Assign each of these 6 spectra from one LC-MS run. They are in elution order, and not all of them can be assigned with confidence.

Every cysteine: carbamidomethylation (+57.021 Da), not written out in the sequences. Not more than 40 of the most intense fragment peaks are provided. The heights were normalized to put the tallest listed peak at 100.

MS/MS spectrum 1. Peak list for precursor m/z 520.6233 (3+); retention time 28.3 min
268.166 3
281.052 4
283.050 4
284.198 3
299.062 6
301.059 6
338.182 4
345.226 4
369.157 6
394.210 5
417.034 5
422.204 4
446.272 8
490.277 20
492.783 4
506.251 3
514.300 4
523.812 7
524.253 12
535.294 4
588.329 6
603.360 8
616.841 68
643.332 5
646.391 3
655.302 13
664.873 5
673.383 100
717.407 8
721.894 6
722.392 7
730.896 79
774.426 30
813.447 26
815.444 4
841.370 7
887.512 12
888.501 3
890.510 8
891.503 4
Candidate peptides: {"VDLGERPFSLTLGR": 0.99}
Formula: C69H114N20O21
Share of listed intensity explained: 58%
Protein match: Heat shock protein 70 family protein (MXAN_5323, Q1D1K0)
Organism: Myxococcus xanthus
Marked peaks: [(345.226, "y_3"), (446.272, "y_4"), (523.812, "y_9^2+"), (588.329, "y_10^2+"), (616.841, "y_11^2+"), (646.391, "y_6"), (664.873, "b_12^2+"), (673.383, "y_12^2+"), (721.894, "y_13-H2O^2+"), (722.392, "y_13-NH3^2+"), (730.896, "y_13^2+"), (890.510, "y_8")]

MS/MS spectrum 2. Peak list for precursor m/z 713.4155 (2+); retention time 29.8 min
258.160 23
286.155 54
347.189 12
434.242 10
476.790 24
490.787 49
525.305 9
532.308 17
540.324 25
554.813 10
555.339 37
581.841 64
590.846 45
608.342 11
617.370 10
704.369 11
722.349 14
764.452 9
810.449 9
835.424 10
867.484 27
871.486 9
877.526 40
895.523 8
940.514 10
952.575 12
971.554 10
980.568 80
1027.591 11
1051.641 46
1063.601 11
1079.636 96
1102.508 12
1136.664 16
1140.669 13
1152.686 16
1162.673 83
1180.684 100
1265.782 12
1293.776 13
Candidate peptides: {"VWIRPGTGLVTIN": 0.99}
Formula: C66H108N18O17
Share of listed intensity explained: 77%
Protein match: Small ribosomal subunit protein uS9 (rpsI, Q1DAU4)
Organism: Myxococcus xanthus
Marked peaks: [(258.160, "a_2"), (286.155, "b_2"), (347.189, "y_3"), (434.242, "b_8^2+"), (490.787, "b_9^2+"), (525.305, "internal-PGTGLV"), (540.324, "b_10^2+"), (555.339, "b_4"), (581.841, "b_11-H2O^2+"), (590.846, "b_11^2+"), (867.484, "b_8"), (871.486, "y_9"), (952.575, "a_9"), (980.568, "b_9"), (1027.591, "y_10"), (1051.641, "a_10"), (1079.636, "b_10"), (1140.669, "y_11"), (1152.686, "a_11"), (1162.673, "b_11-H2O"), (1180.684, "b_11"), (1293.776, "b_12")]

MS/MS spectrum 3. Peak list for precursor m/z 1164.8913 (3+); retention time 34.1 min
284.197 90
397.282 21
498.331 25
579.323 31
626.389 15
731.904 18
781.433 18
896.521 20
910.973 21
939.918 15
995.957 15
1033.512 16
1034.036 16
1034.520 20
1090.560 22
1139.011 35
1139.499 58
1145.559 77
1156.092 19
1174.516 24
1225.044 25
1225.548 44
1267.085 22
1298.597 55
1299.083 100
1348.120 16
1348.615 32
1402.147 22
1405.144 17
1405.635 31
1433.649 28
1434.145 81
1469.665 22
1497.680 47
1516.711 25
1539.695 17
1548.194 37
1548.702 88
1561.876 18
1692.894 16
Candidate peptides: {"AVLLTGAGNVFTAGNDIGDFM[+15.9949]EHPPAGEDSAVFR with an M+1 precursor": 0.85}
Formula: C153H231N41O51S
Share of listed intensity explained: 66%
Protein match: Enoyl-CoA hydratase/isomerase family protein (MXAN_7157, Q1CWF3)
Organism: Myxococcus xanthus
Marked peaks: [(284.197, "b_3"), (397.282, "b_4"), (498.331, "b_5"), (579.323, "y_5"), (626.389, "b_7"), (896.521, "b_10"), (995.957, "y_18^2+"), (1139.011, "y_21^2+"), (1145.559, "y_11"), (1174.516, "y_22^2+"), (1225.044, "y_23^2+"), (1225.548, "y_23^2+ iso1"), (1298.597, "y_24^2+"), (1348.120, "y_25^2+"), (1348.615, "y_25^2+ iso1"), (1405.144, "y_26^2+"), (1405.635, "y_26^2+ iso1"), (1433.649, "y_27^2+"), (1434.145, "y_27^2+ iso1"), (1497.680, "y_29^2+"), (1539.695, "y_30-NH3^2+"), (1548.194, "y_30^2+"), (1548.702, "y_30^2+ iso1")]

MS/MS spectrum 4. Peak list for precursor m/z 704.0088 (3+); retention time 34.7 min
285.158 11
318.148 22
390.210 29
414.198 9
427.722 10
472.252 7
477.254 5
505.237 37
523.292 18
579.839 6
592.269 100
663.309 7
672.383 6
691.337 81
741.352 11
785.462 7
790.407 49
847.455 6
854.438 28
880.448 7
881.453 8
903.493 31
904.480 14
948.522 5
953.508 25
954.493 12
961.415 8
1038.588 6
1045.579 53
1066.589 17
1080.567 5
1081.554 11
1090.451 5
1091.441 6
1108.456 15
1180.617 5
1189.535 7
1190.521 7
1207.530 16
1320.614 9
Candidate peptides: {"GNLEMTGEEFVLVVSN[+0.9840]GGTR": 0.90}
Formula: C89H144N24O33S
Share of listed intensity explained: 55%
Protein match: Uncharacterized protein (MXAN_4211, Q1D4N7)
Organism: Myxococcus xanthus
Marked peaks: [(285.158, "b_3"), (390.210, "y_4"), (414.198, "b_4"), (505.237, "y_5"), (592.269, "y_6"), (691.337, "y_7"), (790.407, "y_8"), (903.493, "y_9"), (1090.451, "b_10-H2O"), (1091.441, "b_10-NH3"), (1108.456, "b_10"), (1207.530, "b_11"), (1320.614, "b_12")]

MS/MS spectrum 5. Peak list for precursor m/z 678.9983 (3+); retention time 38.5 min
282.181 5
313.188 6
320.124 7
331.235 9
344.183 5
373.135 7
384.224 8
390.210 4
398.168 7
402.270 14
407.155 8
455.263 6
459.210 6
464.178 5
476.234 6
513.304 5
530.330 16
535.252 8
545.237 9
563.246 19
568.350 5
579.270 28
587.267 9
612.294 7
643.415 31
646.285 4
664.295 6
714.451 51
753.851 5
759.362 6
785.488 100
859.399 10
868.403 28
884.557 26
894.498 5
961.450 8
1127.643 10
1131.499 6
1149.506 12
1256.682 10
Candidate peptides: {"LSVPDNPIIPFIEGDGTGR and a calcium ion in place of two protons (+37.947 Da), position not fixed by the fragments": 0.40}
Marked peaks: [(282.181, "b_3-H2O"), (390.210, "y_4"), (476.234, "y_9^2+"), (545.237, "y_6-NH3"), (579.270, "y_16^3+"), (612.294, "y_17^3+"), (859.399, "y_16-H2O^2+"), (868.403, "y_16^2+"), (961.450, "y_18^2+"), (1256.682, "y_12-H2O")]

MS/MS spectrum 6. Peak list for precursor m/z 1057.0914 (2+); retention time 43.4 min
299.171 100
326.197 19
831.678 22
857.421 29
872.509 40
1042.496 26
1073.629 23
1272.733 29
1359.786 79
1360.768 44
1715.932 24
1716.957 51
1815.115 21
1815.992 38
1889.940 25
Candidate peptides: {"NAIVDQLSSLTVLEAAELVK": 0.90}
Formula: C93H161N23O32
Share of listed intensity explained: 48%
Protein match: Large ribosomal subunit protein bL12 (rplL, Q1D7U4)
Organism: Myxococcus xanthus
Marked peaks: [(299.171, "b_3"), (872.509, "y_8"), (1272.733, "y_12"), (1359.786, "y_13"), (1715.932, "y_16")]

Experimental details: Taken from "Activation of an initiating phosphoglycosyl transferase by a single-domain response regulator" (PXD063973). Sampled organism(s): Myxococcus xanthus DK 1622. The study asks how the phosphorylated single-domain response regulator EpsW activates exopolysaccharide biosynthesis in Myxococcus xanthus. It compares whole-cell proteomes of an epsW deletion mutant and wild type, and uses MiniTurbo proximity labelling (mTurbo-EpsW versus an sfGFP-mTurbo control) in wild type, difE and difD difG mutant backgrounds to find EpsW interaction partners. Sample details: strain: DK1622 background; material: cells. The proteins had been digested by trypsin. The fragmentation method was HCD, and the measurements were made on Orbitrap Exploris 480.